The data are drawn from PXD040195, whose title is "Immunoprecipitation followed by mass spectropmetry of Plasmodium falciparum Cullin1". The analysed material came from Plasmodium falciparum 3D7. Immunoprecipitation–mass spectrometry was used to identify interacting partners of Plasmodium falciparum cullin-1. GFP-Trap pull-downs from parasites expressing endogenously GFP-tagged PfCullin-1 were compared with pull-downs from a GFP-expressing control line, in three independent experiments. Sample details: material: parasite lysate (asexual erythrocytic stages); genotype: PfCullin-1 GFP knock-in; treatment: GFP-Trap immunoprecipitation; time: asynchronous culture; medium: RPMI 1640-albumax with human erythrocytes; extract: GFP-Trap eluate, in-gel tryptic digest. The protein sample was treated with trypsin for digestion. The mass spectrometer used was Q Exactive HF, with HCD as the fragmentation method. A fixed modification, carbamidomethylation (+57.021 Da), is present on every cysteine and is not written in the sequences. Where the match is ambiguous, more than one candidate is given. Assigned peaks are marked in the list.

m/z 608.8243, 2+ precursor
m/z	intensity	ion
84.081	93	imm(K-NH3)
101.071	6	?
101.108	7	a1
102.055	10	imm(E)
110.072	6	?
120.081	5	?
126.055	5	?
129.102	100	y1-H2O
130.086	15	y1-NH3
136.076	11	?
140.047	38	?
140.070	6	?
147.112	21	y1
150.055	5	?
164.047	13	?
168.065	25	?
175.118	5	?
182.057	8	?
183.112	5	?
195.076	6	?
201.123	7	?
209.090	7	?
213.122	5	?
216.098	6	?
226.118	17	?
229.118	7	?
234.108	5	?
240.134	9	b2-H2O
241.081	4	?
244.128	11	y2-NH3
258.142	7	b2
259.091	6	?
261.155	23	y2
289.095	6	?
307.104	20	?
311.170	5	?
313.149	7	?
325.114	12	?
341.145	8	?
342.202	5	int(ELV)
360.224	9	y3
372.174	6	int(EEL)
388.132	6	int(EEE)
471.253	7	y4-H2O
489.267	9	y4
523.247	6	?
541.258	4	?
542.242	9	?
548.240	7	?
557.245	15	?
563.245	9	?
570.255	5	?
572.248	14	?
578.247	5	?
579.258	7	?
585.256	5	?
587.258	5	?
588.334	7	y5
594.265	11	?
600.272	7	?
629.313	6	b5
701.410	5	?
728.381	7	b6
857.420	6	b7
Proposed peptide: KEEELVEVNK (almost certain)
Calculated monoisotopic mass: 1215.6347 Da | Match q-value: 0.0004 | Measured neutral mass: 1215.634 Da